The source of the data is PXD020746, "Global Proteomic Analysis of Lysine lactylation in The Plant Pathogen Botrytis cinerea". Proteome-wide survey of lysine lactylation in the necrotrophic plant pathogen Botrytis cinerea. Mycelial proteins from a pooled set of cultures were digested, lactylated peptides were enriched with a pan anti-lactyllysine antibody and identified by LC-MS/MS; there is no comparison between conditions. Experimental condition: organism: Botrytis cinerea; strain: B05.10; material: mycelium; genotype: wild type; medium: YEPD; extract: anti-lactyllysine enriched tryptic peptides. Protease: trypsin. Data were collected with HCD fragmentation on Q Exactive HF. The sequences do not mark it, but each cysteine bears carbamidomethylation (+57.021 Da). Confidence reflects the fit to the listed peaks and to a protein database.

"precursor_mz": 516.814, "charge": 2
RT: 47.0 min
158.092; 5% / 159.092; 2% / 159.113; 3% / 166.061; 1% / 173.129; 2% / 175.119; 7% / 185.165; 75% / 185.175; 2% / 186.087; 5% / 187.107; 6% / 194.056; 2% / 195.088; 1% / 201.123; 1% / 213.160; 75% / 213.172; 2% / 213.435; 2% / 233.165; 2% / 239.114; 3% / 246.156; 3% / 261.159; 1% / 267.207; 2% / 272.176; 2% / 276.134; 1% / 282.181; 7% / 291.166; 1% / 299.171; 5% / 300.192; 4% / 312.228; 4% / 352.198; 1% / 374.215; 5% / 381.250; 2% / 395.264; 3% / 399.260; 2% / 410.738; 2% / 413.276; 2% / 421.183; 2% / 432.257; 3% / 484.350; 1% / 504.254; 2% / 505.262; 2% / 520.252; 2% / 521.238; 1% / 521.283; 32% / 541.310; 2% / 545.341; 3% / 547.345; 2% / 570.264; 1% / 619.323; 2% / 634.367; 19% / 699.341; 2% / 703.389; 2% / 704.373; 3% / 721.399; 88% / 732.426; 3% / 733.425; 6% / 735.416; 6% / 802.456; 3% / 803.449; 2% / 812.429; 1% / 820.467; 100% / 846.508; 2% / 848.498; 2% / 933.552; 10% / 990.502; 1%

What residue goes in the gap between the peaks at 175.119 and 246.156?
Gap 71.037: alanine (A), residue mass 71.037.

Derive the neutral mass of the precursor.
1031.613 Da. Working: subtract the proton mass 1.00728 from the m/z, then multiply by 2.

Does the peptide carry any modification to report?
None.

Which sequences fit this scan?
VLVSLFQAR
ID confidence: confident, 99%

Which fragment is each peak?
820.467,y7
721.399,y6
213.160,b2
185.165,a2
521.283,y4
634.367,y5
933.552,y8
282.181,internal-LVS-H2O
175.119,y1
187.107,internal-VS
158.092,y1-NH3
374.215,y3
312.228,b3
300.192,internal-LVS
159.113,internal-VS-CO
802.456,y7-H2O
704.373,y6-NH3
246.156,y2
381.250,b4-H2O
233.165,internal-LF-CO
703.389,y6-H2O
399.260,b4
413.276,internal-LVSL
504.254,y4-NH3
410.738,y7^2
173.129,internal-SL-CO
276.134,internal-FQ
261.159,internal-LF
352.198,y6-H2O^2
201.123,internal-SL